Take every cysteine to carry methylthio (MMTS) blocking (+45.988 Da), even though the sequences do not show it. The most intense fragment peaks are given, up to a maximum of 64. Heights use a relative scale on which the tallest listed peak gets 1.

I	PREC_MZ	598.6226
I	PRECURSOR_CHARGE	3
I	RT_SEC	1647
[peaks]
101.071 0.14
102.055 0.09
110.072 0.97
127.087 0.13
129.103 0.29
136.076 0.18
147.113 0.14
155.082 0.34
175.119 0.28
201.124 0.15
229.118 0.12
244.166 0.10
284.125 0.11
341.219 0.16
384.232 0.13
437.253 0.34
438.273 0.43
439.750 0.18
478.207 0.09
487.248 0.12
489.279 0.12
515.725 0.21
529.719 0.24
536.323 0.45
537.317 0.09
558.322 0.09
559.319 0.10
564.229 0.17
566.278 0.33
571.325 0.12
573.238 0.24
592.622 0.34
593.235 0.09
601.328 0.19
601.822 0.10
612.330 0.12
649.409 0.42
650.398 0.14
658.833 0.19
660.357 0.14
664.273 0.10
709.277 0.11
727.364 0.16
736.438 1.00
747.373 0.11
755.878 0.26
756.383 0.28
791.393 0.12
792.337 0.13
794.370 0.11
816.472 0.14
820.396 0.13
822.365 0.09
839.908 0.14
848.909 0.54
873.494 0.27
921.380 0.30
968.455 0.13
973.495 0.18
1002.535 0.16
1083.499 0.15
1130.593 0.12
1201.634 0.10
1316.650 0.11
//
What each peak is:
736.438	y6
110.072	imm H
848.909	y15^2+
536.323	y4
649.409	y5
155.082	b2
437.253	y3
592.622	precursor-H2O^3+
566.278	y15^3+
921.380	b9
756.383	y13^2+ iso1
175.119	y1
873.494	y7
755.878	y13^2+
529.719	b10^2+
573.238	b11^2+
658.833	y11^2+
601.328	y10^2+
136.076	imm Y
564.229	b11-H2O^2+
727.364	y12^2+
1002.535	y8
201.124	int. SI
101.071	imm Q
839.908	y15-H2O^2+
127.087	a2
792.337	b8
820.396	y14^2+
1130.593	y9
747.373	y13-NH3^2+
284.125	b3
1316.650	y11
1201.634	y10
664.273	b7
102.055	imm E
478.207	b5
593.235	b6
Match: PGEGHDAQEHSIVYVR
Confidence: high, 99%
Alternative assignments: n/a
PTMs: none
Precursor error: -1.8 ppm
Intensity explained: 71%
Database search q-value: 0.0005
From protein: Small ribosomal subunit protein uS12m (MRPS12, P53732)
Residues: 96-111
Neutral mass: 1792.846 Da
Specificity: one end was not made by the enzyme

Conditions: Organism of origin: Saccharomyces cerevisiae. Conditions of this sample: material: mitochondria; method: Orbitrap Exploris 480, DDA positive mode. Peptides were produced with trypsin as the protease.